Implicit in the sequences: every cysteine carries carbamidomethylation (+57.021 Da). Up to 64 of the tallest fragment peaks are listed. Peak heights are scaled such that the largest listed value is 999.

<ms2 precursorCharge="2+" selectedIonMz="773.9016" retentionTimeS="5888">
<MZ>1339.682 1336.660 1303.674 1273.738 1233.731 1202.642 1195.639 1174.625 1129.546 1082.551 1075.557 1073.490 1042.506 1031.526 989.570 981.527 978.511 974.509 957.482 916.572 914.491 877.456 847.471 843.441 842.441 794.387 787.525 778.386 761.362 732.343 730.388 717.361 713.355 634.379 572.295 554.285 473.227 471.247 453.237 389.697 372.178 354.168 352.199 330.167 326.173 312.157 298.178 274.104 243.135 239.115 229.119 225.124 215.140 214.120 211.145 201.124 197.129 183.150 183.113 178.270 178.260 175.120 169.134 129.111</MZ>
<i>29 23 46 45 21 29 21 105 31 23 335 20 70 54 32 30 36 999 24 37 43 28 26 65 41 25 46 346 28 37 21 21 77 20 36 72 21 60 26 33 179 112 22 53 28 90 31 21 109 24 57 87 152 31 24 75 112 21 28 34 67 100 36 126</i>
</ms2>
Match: EIEVTPVPTNYQR selected as M+1
Confidence: strong, 90%
Calculated monoisotopic mass: 1544.7835 Da
Intensity explained: 71%
Bonds covered: 7 of 12
Precursor neutral mass: 1545.789 Da (M+1 peak)
Residues whose order the peaks leave open: E1-I2, P8-Q12
Annotated peaks:
| m/z | ion |
|---|---|
| 974.509 | y8 |
| 778.386 | y6 |
| 1075.557 | y9 |
| 372.178 | b3 |
| 215.140 | a2 |
| 354.168 | b3-H2O |
| 197.129 | int PV |
| 243.135 | b2 |
| 1174.625 | y10 |
| 175.120 | y1 |
| 312.157 | int EVT-H2O |
| 225.124 | b2-H2O |
| 201.124 | int VT |
| 554.285 | b5-H2O |
| 471.247 | b4 |
| 229.119 | int EV |
| 330.167 | int EVT |
| 1303.674 | y11 |
| 572.295 | b5 |
| 169.134 | int PV-CO |
| 389.697 | y6++ |
| 298.178 | int VTP |
| 761.362 | y6-NH3 |
| 183.113 | int VT-H2O |
| 877.456 | y7 |
| 453.237 | b4-H2O |
| 957.482 | y8-NH3 |

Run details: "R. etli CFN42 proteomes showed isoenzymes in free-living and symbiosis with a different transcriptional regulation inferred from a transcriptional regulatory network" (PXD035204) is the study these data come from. Origin (species): Rhizobium etli CFN 42. Sample details: strain: CFN42; material: bacteroids from root nodules; setting: symbiosis with Phaseolus vulgaris; time: 18 days post-inoculation. Peptides were produced with trypsin as the protease. Fragmentation: HCD; instrument: LTQ.